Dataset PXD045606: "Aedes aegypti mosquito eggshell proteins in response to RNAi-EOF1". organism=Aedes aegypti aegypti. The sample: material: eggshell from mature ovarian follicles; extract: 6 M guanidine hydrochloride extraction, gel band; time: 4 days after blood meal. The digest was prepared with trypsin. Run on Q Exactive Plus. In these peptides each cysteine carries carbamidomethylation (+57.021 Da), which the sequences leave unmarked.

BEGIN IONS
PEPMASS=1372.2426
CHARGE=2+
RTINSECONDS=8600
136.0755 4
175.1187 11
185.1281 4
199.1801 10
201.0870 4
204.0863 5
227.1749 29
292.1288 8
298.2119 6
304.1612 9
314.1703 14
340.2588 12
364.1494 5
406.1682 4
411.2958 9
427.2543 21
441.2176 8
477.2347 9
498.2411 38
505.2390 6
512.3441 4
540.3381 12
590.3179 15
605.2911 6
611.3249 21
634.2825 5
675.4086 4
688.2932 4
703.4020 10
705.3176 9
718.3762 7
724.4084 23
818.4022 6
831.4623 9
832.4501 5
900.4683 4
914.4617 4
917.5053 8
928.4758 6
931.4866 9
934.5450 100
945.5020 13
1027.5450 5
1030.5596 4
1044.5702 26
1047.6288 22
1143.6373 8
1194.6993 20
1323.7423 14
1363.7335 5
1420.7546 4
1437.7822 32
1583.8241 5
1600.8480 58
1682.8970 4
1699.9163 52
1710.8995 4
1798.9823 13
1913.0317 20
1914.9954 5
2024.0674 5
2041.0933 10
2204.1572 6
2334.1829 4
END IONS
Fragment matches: y1 +R at 175.1187; y2 +E at 304.1612; y3 +H at 441.2176; y4 +G at 498.2411; y5 +L at 611.3249; y6 +L at 724.4084; y8 +PI at 934.5450; y9 +L at 1047.6288; y10 +F at 1194.6993; y11 +E at 1323.7423; y12 +N at 1437.7822; y13 +Y at 1600.8480; y14 +V at 1699.9163; y15 +V at 1798.9823; y16 +N at 1913.0317; y17 +Q at 2041.0933; y18 +Y at 2204.1572; b2 +IL at 227.1749; b3 +I at 340.2588; b4 +A at 411.2958; b5 +E at 540.3381; b6 +Y at 703.4020; b7 +Q at 831.4623; b8 +N at 945.5020; b9 +V at 1044.5702; b10 +V at 1143.6373; b12 +YN at 1420.7546; y13-NH3 at 1583.8241; y14-NH3 at 1682.8970; y17-NH3 at 2024.0674; b8-NH3 at 928.4758; b9-NH3 at 1027.5450; a2 at 199.1801; a5 at 512.3441; a6 at 675.4086; a8 at 917.5053; parent-NH3++ at 1363.7335; int IA at 185.1281; int AE at 201.0870; int YQ at 292.1288; int LIA at 298.2119; int IAE at 314.1703; int AEY at 364.1494; int YQN at 406.1682; int LIAE at 427.2543; int IAEY at 477.2347; int YQNV at 505.2390; imm(Y) at 136.0755
Rank 1: ILIAEYQNVVYNEFLPILLGHER
How sure: confident, 99%
PTMs: none | Formula: C129H199N31O35 | Precursor mass error: -1.4 ppm | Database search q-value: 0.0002 | Stretches of unproven order: P16-I17